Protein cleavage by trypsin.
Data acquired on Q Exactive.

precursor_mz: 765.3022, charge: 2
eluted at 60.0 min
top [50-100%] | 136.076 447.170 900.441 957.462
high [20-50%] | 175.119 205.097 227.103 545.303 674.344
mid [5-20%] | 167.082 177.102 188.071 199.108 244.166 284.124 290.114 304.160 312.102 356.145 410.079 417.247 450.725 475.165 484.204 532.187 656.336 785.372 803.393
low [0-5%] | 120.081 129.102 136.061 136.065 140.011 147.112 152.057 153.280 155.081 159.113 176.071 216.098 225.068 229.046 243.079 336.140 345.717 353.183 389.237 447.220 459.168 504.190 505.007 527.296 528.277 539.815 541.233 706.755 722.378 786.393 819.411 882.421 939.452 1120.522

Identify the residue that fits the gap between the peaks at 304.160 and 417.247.
Measured gap 113.087 versus residue mass 113.084: a match to leucine or isoleucine (L/I).

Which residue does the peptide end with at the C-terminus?
It is arginine (R).

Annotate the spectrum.
136.076 → imm(Y)
155.081 → GP internal
175.119 → y1
199.108 → PE-CO internal
225.068 → b2-H2O
227.103 → PE internal
243.079 → b2
284.124 → GPE internal
304.160 → y2
312.102 → b3-H3PO4
356.145 → PEE internal
410.079 → b3
417.247 → y3
450.725 → y7++
475.165 → b4-H3PO4
484.204 → PEEQ internal
527.296 → y4-H2O
528.277 → y4-NH3
532.187 → b5-H3PO4
545.303 → y4
656.336 → y5-H2O
674.344 → y5
785.372 → y6-H2O
803.393 → y6
882.421 → y7-H2O
900.441 → y7
939.452 → y8-H2O
957.462 → y8
1120.522 → y9

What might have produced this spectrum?
[Gln->pyro-Glu]-QMS[Phospho]YGPEEQLER (high)

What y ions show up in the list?
y1, y2, y3, y4, y5, y6, y7, y8 and y9.